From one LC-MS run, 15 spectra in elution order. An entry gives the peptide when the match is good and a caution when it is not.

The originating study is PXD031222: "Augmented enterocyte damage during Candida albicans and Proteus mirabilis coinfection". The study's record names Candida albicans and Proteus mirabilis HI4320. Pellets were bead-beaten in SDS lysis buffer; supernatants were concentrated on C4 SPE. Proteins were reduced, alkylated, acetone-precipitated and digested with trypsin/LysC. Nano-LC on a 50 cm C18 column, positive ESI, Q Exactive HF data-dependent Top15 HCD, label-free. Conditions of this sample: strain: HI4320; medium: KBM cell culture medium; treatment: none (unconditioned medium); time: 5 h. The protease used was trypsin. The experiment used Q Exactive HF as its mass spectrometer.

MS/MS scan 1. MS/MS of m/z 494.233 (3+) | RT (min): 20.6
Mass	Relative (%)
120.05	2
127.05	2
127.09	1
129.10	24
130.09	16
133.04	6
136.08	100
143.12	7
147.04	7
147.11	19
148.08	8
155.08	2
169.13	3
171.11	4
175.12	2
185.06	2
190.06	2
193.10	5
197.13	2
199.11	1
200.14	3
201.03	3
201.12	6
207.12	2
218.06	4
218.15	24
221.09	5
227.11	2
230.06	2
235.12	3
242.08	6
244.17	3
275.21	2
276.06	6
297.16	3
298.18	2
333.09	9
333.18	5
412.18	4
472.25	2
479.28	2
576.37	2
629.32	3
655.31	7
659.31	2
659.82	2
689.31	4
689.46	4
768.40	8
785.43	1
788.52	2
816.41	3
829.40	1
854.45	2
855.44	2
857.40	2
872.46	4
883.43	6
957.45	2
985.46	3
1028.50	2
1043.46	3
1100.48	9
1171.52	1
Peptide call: YGC[+57.0215]DISRPAQN[+0.9840]AK
Est. probability: 0.99
PTMs: carbamidomethylation on C3 and deamidation on N11
Bonds covered: 8 of 12
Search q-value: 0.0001
Order not fixed by the main ion series: C3-I5, P8-Q10
Fragment matches: 129.10 = y1-H2O, 130.09 = y1-NH3, 133.04 = Imm-C(cam), 136.08 = Imm-Y, 147.11 = y1, 190.06 = int. GC[+57.0215]-CO, 193.10 = a2, 200.14 = y2-H2O, 201.12 = y2-NH3, 218.06 = int. GC[+57.0215], 218.15 = y2, 221.09 = b2, 276.06 = int. C[+57.0215]D, 297.16 = int. PAQ, 333.09 = int. GC[+57.0215]D, 333.18 = y3, 412.18 = int. PAQN[+0.9840], 472.25 = int. DISR, 629.32 = y6, 659.31 = y12++, 659.82 = y12++ isotope, 768.40 = y7-NH3, 785.43 = y7, 854.45 = y8-H2O, 872.46 = y8

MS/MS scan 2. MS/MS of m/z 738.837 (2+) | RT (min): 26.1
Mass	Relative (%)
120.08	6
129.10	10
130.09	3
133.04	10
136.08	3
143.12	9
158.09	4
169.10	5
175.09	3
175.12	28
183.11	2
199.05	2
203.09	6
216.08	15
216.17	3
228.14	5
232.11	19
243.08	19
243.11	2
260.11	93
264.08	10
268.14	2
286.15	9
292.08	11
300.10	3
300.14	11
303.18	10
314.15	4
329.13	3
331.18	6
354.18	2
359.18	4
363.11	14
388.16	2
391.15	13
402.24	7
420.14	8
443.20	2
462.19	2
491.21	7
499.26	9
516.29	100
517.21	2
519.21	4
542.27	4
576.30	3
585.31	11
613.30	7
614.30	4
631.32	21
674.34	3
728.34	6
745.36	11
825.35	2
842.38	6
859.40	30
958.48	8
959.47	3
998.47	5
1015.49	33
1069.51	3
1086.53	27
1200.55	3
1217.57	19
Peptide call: VC[+57.0215]MAGVNNN[+0.9840]NVQR
Est. probability: 0.95
PTMs: carbamidomethylation on C2 and deamidation on N9
Bonds covered: 11 of 12
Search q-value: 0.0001
Order not fixed by the main ion series: V1-C2
Fragment matches: 133.04 = Imm-C(cam), 158.09 = y1-NH3, 175.09 = int. MA-CO, 175.12 = y1, 203.09 = int. MA, 228.14 = int. VQ, 232.11 = a2, 260.11 = b2, 264.08 = int. C[+57.0215]M-CO, 286.15 = y2-NH3, 292.08 = int. C[+57.0215]M, 303.18 = y2, 359.18 = int. MAGV, 363.11 = int. C[+57.0215]MA, 391.15 = b3, 402.24 = y3, 420.14 = int. C[+57.0215]MAG, 462.19 = b4, 491.21 = a5, 499.26 = y4-NH3, 516.29 = y4, 519.21 = b5, 614.30 = y5-NH3, 631.32 = y5, 728.34 = y6-NH3, 745.36 = y6, 842.38 = y7-NH3, 859.40 = y7, 958.48 = y8, 998.47 = y9-NH3, 1015.49 = y9, 1069.51 = y10-NH3, 1086.53 = y10, 1200.55 = y11-NH3, 1217.57 = y11

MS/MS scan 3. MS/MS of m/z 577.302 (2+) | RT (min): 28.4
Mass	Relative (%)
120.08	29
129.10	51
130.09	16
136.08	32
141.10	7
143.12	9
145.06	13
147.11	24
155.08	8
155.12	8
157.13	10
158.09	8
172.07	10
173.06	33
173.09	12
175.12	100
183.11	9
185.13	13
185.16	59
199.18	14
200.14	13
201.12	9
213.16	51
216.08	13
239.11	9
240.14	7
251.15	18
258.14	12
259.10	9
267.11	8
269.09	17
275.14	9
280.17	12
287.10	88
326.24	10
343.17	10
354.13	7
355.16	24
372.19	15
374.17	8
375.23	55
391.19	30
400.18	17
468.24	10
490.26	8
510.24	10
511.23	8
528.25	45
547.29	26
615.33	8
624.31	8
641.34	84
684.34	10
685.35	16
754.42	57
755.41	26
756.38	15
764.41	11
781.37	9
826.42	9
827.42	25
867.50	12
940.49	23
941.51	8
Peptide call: N[+0.9840]GNIILHTDR
Est. probability: 0.90
Next best: NGN[+0.9840]IILHTDR - 0.05
PTMs: deamidation on N1
Bonds covered: 7 of 9
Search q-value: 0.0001
Order not fixed by the main ion series: N1-G2, T8-D9
Fragment matches (top candidate): 145.06 = a2, 158.09 = y1-NH3, 172.07 = int. GN, 173.06 = b2, 175.12 = y1, 239.11 = int. HT, 251.15 = int. LH, 259.10 = a3, 269.09 = b3-H2O, 287.10 = b3, 372.19 = a4, 374.17 = y3-NH3, 391.19 = y3, 400.18 = b4, 510.24 = y4-H2O, 528.25 = y4, 624.31 = y5-NH3, 641.34 = y5, 754.42 = y6, 867.50 = y7

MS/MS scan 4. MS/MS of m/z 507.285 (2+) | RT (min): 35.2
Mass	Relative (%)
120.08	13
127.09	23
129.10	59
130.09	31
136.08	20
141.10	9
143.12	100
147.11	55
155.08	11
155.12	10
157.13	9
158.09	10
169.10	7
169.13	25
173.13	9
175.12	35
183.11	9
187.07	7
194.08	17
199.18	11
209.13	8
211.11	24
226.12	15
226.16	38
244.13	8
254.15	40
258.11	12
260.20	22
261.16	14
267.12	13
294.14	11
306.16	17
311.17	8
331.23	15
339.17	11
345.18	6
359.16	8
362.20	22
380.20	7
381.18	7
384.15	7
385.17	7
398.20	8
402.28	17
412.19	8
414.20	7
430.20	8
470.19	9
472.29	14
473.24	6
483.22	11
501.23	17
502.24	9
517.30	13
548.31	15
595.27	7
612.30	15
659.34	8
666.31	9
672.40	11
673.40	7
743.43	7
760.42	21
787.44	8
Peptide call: [+26.0157]-VQSGVDAAIK
Est. probability: 0.90
PTMs: an acetaldehyde adduct on the N-terminus
Bonds covered: 7 of 9
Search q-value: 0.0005
Order not fixed by the main ion series: V1-Q2, S3-G4
Fragment matches: 129.10 = y1-H2O, 130.09 = y1-NH3, 147.11 = y1, 226.12 = int. SGV-H2O, 226.16 = a2, 244.13 = int. SGV, 254.15 = b2, 258.11 = int. DAA, 260.20 = y2, 331.23 = y3, 359.16 = int. SGVD, 380.20 = b4-H2O, 381.18 = b4-NH3, 398.20 = b4, 517.30 = y5, 595.27 = b6-NH3, 612.30 = b6, 666.31 = b7-NH3, 760.42 = y8

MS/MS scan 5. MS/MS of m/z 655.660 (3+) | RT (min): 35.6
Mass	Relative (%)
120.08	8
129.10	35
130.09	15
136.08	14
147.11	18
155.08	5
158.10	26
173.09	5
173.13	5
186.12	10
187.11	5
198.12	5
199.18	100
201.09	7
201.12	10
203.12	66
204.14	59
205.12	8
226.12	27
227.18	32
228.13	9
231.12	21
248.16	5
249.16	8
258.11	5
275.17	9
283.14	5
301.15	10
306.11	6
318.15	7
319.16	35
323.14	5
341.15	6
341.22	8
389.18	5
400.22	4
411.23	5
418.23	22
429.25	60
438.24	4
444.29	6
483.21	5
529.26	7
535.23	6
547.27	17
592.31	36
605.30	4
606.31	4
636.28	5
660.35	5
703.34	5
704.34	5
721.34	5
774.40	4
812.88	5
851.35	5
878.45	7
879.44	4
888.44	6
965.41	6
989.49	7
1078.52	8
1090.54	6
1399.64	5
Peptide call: IINPQN[+0.9840]GHTTNNIEVDGK
Est. probability: 0.95
PTMs: deamidation on N6
Bonds covered: 13 of 17
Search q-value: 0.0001
Order not fixed by the main ion series: P4-Q5, N6-H8
Fragment matches: 129.10 = y1-H2O, 130.09 = y1-NH3, 147.11 = y1, 186.12 = y2-H2O, 187.11 = y2-NH3, 198.12 = int. PQ-CO, 199.18 = a2, 204.14 = y2, 226.12 = int. PQ, 227.18 = b2, 228.13 = int. IN, 301.15 = y3-H2O, 319.16 = y3, 341.15 = int. PQN[+0.9840], 341.22 = b3, 400.22 = y4-H2O, 418.23 = y4, 529.26 = y5-H2O, 535.23 = int. PQN[+0.9840]GH, 547.27 = y5, 605.30 = y11-H2O++, 636.28 = int. PQN[+0.9840]GHT, 660.35 = y6, 721.34 = b7-NH3, 774.40 = y7, 812.88 = y15++, 888.44 = y8, 989.49 = y9, 1090.54 = y10, 1399.64 = y13

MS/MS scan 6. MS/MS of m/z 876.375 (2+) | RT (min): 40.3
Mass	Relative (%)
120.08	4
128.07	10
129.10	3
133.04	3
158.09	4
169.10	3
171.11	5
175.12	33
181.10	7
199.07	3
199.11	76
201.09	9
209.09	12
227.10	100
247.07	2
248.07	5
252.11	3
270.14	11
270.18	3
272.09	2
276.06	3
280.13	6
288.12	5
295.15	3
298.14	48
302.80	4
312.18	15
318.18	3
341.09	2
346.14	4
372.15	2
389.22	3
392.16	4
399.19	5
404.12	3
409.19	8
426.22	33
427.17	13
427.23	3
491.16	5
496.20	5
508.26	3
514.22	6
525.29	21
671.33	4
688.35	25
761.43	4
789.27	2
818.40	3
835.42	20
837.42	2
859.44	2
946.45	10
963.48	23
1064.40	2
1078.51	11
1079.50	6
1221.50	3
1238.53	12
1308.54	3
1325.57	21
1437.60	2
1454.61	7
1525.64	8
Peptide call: [+26.0157]-EAAESC[+57.0215]DQFYVNHR
Est. probability: 0.90
PTMs: an acetaldehyde adduct on the N-terminus and carbamidomethylation on C6
Bonds covered: 12 of 13
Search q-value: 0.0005
Order not fixed by the main ion series: E1-A2
Fragment matches: 120.08 = Imm-F, 128.07 = a1, 133.04 = Imm-C(cam), 158.09 = y1-NH3, 175.12 = y1, 199.11 = a2, 201.09 = int. AE, 209.09 = b2-H2O, 227.10 = b2, 248.07 = int. SC[+57.0215], 252.11 = int. NH, 270.14 = a3, 276.06 = int. C[+57.0215]D, 280.13 = b3-H2O, 288.12 = int. AES, 295.15 = y2-NH3, 298.14 = b3, 312.18 = y2, 404.12 = int. C[+57.0215]DQ, 409.19 = y3-NH3, 426.22 = y3, 491.16 = int. SC[+57.0215]DQ, 496.20 = b5-H2O, 508.26 = y4-NH3, 514.22 = b5, 525.29 = y4, 671.33 = y5-NH3, 688.35 = y5, 789.27 = b7, 835.42 = y6, 946.45 = y7-NH3, 963.48 = y7, 1064.40 = b9, 1078.51 = y8, 1221.50 = y9-NH3, 1238.53 = y9, 1325.57 = y10, 1454.61 = y11, 1525.64 = y12

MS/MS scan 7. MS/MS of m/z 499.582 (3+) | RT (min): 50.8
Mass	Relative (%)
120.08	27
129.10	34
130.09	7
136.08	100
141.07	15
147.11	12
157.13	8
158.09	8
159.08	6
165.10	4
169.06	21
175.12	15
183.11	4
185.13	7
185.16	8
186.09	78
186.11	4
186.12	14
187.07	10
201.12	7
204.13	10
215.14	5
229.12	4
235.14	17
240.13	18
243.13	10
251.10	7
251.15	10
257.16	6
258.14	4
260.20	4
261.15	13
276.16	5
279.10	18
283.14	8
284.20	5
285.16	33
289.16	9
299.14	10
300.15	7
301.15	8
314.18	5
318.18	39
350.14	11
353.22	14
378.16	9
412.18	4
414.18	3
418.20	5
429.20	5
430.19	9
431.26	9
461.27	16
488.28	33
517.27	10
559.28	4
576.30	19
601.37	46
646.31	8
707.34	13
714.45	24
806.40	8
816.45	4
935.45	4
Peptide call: VYDALEVMN[+0.9840]GKEK
Est. probability: 0.99
PTMs: deamidation on N9
Bonds covered: 8 of 12
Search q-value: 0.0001
Order not fixed by the main ion series: V1-D3, A4-L5, G10-K11
Fragment matches: 129.10 = y1-H2O, 130.09 = y1-NH3, 136.08 = Imm-Y, 147.11 = y1, 235.14 = a2, 258.14 = y2-H2O, 276.16 = y2, 300.15 = int. DAL, 301.15 = int. N[+0.9840]GK, 350.14 = int. YDA, 378.16 = b3, 429.20 = int. DALE, 430.19 = int. N[+0.9840]GKE, 461.27 = y4, 576.30 = y5, 707.34 = y6, 806.40 = y7, 935.45 = y8

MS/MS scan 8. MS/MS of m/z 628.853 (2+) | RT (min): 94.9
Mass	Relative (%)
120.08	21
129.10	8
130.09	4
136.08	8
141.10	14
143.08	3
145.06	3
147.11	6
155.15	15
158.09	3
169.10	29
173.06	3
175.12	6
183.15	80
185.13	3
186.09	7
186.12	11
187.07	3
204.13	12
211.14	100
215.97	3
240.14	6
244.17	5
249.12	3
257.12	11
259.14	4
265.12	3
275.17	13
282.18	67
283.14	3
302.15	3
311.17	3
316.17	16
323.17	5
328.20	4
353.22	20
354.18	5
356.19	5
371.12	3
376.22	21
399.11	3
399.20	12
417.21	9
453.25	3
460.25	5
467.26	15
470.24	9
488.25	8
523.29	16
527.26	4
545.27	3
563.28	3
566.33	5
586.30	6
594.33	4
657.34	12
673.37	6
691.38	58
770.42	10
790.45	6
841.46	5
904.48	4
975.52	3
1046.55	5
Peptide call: [+26.0157]-IAAANVPAFTAGK
Est. probability: 0.90
PTMs: an acetaldehyde adduct on the N-terminus
Bonds covered: 11 of 12
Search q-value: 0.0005
Order not fixed by the main ion series: I1-A2
Fragment matches: 120.08 = Imm-F, 129.10 = y1-H2O, 130.09 = y1-NH3, 141.10 = int. PA-CO, 143.08 = int. AA, 147.11 = y1, 158.09 = int. AN-CO, 169.10 = int. PA, 183.15 = a2, 186.09 = int. AN, 186.12 = y2-H2O, 204.13 = y2, 211.14 = b2, 249.12 = int. FT, 257.12 = int. AAN, 275.17 = y3, 282.18 = b3, 311.17 = int. NVP, 316.17 = int. PAF, 353.22 = b4, 356.19 = int. AANV, 376.22 = y4, 417.21 = int. PAFT, 467.26 = b5, 488.25 = int. PAFTA, 523.29 = y5, 545.27 = int. PAFTAG, 566.33 = b6, 594.33 = y6, 673.37 = y7-H2O, 691.38 = y7, 790.45 = y8, 975.52 = y10

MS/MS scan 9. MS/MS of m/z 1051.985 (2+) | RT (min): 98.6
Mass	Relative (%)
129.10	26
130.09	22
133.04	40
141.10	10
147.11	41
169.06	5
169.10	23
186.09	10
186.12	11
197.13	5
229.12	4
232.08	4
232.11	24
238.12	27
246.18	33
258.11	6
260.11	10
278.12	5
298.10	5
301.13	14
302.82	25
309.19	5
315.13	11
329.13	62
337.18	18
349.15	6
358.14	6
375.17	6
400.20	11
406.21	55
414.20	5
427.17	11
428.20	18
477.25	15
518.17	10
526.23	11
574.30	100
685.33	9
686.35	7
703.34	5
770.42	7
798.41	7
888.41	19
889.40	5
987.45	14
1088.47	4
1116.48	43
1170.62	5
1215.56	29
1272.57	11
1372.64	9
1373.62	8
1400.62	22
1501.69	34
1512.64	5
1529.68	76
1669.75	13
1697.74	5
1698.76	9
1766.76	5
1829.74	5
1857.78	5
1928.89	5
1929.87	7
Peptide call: C[+39.9949]TLC[+57.0215]VDRVEVGQEPAC[+57.0215]VK
Est. probability: 0.70
Fragment matches: 129.10 = y1-H2O, 130.09 = y1-NH3, 133.04 = Imm-C(cam), 141.10 = int. PA-CO, 147.11 = y1, 169.10 = int. PA, 186.09 = int. GQ, 229.12 = int. VE, 232.08 = int. AC[+57.0215], 232.11 = int. C[+57.0215]V-CO, 246.18 = y2, 258.11 = int. QE, 260.11 = int. C[+57.0215]V, 315.13 = int. GQE, 329.13 = int. PAC[+57.0215], 358.14 = b3, 406.21 = y3, 414.20 = int. EVGQ, 428.20 = int. PAC[+57.0215]V, 477.25 = y4, 518.17 = b4, 574.30 = y5, 685.33 = y6-H2O, 686.35 = y12++, 703.34 = y6, 888.41 = y8, 987.45 = b8, 1116.48 = b9, 1215.56 = b10, 1272.57 = b11, 1372.64 = a12, 1400.62 = b12, 1512.64 = b13-NH3, 1529.68 = b13, 1697.74 = b15, 1698.76 = b15 isotope, 1857.78 = b16

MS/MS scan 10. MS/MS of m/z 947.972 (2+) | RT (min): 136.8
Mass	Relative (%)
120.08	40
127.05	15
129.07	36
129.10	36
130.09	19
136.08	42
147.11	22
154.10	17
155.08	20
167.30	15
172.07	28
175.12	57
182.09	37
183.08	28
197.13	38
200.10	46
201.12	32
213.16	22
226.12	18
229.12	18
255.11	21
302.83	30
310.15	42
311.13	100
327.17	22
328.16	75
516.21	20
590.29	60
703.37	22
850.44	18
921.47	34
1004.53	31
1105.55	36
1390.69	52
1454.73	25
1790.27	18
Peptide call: QAQIN[+0.9840]GLTM[+15.9949]AFISQAER
Est. probability: 0.90
PTMs: deamidation on N5 and oxidation on M9
Bonds covered: 7 of 16
Order not fixed by the main ion series: Q1-A2, I4-M9, S13-E16
Fragment matches: 120.08 = Imm-F, 175.12 = y1, 182.09 = b2-H2O, 183.08 = b2-NH3, 200.10 = b2, 201.12 = int. IS, 229.12 = int. IN[+0.9840], 310.15 = b3-H2O, 311.13 = b3-NH3, 328.16 = b3, 590.29 = y5, 703.37 = y6, 850.44 = y7, 921.47 = y8, 1390.69 = y13-CH4SO

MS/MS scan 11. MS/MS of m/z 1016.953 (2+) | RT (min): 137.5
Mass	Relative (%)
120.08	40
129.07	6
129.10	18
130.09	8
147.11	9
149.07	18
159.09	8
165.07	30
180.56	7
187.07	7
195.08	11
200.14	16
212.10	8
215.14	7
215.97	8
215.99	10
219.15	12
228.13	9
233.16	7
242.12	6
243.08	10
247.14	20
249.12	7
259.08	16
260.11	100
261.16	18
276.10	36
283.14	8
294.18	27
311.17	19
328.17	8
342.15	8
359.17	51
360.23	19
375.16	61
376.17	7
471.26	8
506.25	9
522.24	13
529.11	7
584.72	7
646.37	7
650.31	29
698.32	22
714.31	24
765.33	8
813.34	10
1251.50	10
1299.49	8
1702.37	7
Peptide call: MQVFLVGGEENN[+0.9840]GTM[+15.9949]DFK
Est. probability: 0.70
Next best: MQVFLVGGEEN[+0.9840]NGTM[+15.9949]DFK - 0.05
Fragment matches (top candidate): 120.08 = Imm-F, 129.10 = y1-H2O, 130.09 = y1-NH3, 147.11 = y1, 243.08 = b2-NH3, 260.11 = b2, 294.18 = y2, 342.15 = b3-NH3, 359.17 = b3, 360.23 = int. VFL, 506.25 = b4, 650.31 = y6-CH4SO, 714.31 = y6

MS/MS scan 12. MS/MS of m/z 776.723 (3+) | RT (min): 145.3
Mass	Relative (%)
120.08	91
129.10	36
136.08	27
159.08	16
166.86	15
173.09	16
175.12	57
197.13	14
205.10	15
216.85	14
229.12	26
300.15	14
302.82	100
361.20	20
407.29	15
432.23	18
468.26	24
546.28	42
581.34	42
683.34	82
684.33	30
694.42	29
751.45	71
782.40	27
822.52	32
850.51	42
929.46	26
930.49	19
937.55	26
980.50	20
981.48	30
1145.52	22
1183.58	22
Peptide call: [+26.0157]-RGVEIIGVSMDSEFVHNAWR
Est. probability: 0.80
Fragment matches: 120.08 = Imm-F, 175.12 = y1, 229.12 = int. VE, 361.20 = y2, 432.23 = y3, 468.26 = b4, 546.28 = y4, 581.34 = b5, 683.34 = y5, 694.42 = b6, 751.45 = b7, 782.40 = y6, 822.52 = a8, 850.51 = b8, 929.46 = y7, 937.55 = b9

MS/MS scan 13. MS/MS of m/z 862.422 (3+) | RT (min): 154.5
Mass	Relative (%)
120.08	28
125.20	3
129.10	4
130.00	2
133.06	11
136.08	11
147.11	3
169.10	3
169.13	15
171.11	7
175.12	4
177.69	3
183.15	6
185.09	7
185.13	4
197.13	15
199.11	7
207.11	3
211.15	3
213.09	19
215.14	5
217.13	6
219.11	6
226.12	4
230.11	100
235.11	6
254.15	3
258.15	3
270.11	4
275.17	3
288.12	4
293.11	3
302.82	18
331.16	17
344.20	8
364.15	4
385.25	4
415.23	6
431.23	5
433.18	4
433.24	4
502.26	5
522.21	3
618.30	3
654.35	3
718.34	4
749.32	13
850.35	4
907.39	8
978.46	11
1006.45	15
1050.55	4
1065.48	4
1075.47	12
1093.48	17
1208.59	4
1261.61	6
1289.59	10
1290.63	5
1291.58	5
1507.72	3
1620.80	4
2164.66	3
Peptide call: RFSENDTGVSPVFALGTEYAITPN
Est. probability: 0.90
PTMs: none
Bonds covered: 11 of 23
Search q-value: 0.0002
Peptide ends: one end was not made by the enzyme
Order not fixed by the main ion series: R1-D6, P11-V12, F13-A14, G16-I21
Fragment matches: 120.08 = Imm-F, 133.06 = y1, 136.08 = Imm-Y, 169.13 = int. PV-CO, 171.11 = int. LG, 185.09 = int. SP, 185.13 = int. AL, 197.13 = int. PV, 199.11 = int. TP, 207.11 = int. FS-CO, 213.09 = y2-NH3, 215.14 = int. IT, 219.11 = int. FA, 230.11 = y2, 235.11 = int. FS, 258.15 = int. TGV, 270.11 = int. GTE-H2O, 288.12 = int. GTE, 293.11 = int. EY, 331.16 = y3, 344.20 = int. PVF, 415.23 = int. PVFA, 749.32 = b6, 850.35 = b7, 907.39 = b8, 978.46 = a9, 1006.45 = b9, 1075.47 = b10-H2O, 1093.48 = b10, 1261.61 = a12, 1289.59 = b12, 1507.72 = b14, 1620.80 = b15

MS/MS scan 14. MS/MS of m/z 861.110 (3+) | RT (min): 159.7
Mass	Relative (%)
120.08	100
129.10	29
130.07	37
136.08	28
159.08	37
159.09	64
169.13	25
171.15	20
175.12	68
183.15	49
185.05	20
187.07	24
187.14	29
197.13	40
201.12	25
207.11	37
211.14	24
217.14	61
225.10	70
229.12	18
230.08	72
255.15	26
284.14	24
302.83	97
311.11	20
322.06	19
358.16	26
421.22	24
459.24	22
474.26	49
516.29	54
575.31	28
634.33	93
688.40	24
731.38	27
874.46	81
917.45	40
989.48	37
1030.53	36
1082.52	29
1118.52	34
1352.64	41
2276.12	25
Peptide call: SHPVVNPWLVVSFEDGELTGIER via the M+1 peak
Est. probability: 0.99
PTMs: none
Bonds covered: 15 of 22
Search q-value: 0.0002
Order not fixed by the main ion series: S1-H2, P3-V4, V5-N6, S12-F13, G16-E17, I21-E22
Fragment matches: 120.08 = Imm-F, 159.08 = int. TG, 159.09 = Imm-W, 169.13 = int. PV-CO, 175.12 = y1, 187.07 = int. GE, 197.13 = int. PV, 225.10 = b2, 284.14 = int. PW, 421.22 = b4, 459.24 = b8++, 474.26 = y4, 575.31 = y5, 634.33 = b6, 688.40 = y6, 731.38 = b7, 874.46 = y8, 917.45 = b8, 989.48 = y9, 1030.53 = b9, 1082.52 = b20++, 1118.52 = y10, 1352.64 = y12

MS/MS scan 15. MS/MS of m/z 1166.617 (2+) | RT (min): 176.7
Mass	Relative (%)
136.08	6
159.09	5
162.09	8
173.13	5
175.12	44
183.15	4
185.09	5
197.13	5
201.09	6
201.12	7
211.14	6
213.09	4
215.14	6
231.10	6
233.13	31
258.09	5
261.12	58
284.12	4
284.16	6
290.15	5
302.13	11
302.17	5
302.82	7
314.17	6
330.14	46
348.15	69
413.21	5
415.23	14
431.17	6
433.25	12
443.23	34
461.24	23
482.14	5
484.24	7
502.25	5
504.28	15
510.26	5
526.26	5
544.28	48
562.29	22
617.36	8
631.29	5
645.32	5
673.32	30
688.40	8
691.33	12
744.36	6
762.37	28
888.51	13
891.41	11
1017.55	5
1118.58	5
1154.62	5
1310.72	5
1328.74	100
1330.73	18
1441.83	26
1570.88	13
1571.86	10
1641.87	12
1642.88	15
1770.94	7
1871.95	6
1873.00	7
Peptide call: [+26.0157]-YASLTEAELPLTESLALTIDR
Est. probability: 0.90
PTMs: an acetaldehyde adduct on the N-terminus
Bonds covered: 15 of 20
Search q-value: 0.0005
Order not fixed by the main ion series: Y1-A2, P10-T12, S14-L15, T18-I19
Fragment matches: 136.08 = Imm-Y, 162.09 = a1, 173.13 = int. SL-CO, 175.12 = y1, 183.15 = int. LP-CO, 197.13 = int. LT-H2O, 201.09 = int. EA, 201.12 = int. SL, 211.14 = int. LP, 213.09 = int. TE-H2O, 215.14 = int. LT, 231.10 = int. TE, 233.13 = a2, 261.12 = b2, 284.12 = int. TEA-H2O, 284.16 = int. SLT-H2O, 290.15 = y2, 302.13 = int. TEA, 302.17 = int. SLT, 314.17 = int. AEL, 330.14 = b3-H2O, 348.15 = b3, 433.25 = a4, 443.23 = b4-H2O, 461.24 = b4, 504.28 = y4, 544.28 = b5-H2O, 562.29 = b5, 617.36 = y5, 673.32 = b6-H2O, 688.40 = y6, 691.33 = b6, 744.36 = b7-H2O, 762.37 = b7, 888.51 = y8, 891.41 = b8, 1017.55 = y9, 1310.72 = y12-H2O, 1328.74 = y12, 1441.83 = y13, 1570.88 = y14, 1770.94 = y16